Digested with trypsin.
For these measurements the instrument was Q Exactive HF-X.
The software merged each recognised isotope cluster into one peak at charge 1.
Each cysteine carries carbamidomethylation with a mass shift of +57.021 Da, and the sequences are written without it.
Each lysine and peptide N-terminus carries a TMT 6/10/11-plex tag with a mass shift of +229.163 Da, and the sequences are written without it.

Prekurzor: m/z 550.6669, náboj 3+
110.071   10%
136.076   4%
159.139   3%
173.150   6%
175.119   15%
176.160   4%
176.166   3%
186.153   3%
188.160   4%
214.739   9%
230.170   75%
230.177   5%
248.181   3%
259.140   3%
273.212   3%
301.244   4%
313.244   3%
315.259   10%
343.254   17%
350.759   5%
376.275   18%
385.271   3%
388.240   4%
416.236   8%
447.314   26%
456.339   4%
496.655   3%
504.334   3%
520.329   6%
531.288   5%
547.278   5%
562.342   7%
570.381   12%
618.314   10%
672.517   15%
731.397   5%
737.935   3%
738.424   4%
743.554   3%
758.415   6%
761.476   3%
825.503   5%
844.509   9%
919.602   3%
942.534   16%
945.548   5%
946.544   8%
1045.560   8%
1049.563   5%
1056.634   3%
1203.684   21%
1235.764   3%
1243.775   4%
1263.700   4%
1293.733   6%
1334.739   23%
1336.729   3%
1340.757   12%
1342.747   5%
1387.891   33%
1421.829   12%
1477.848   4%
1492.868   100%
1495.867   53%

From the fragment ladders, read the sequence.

The precursor's neutral mass is 1648.979 Da, given m/z 550.6669 and charge 3+.

Beginning at water plus a proton (19.018), read the y ions from the C-terminus:
y1 376.275: +357.257 = K(+229.16)
y2 447.314: +71.039 = A
y3 562.342: +115.028 = D
y4 919.602: +357.260 = K(+229.16)
MH+ minus the last y ion: 730.38 = a gap of unknown composition

b series | from N-terminus | start H+ (1.007):
b 416.236: +415.229 = a gap, perhaps W, or A + D, or E + G, after taking off the terminal +229.16
b 547.278: +131.042 = M
b 618.314: +71.036 = A
b 731.397: +113.083 = L/I
b 1203.684: +472.287 = a gap, perhaps D + K(+229.16)
Last b -> MH+ - H2O (whole peptide): 428.29 = a gap, perhaps A + K(+229.16)

Putting the steps together: (415.229 Da)MALKDAK. This is not a full sequence. Mass does not tell L from I, so L stands for either.

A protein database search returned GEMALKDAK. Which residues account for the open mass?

415.229 = (+229.16)-GE (calculated 415.227)
The whole peptide comes to 1648.979 Da, against 1648.979 measured.

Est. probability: 0.99
Annotation: cleaved tag = 230.170, y2 = 447.314, b7 = 1203.684, y1 = 376.275, b4 = 618.314, b2 = 416.236, y3 = 562.342, b3 = 547.278, prec 2+ = 825.503, b5 = 731.397, a2 = 388.240, y4 = 919.602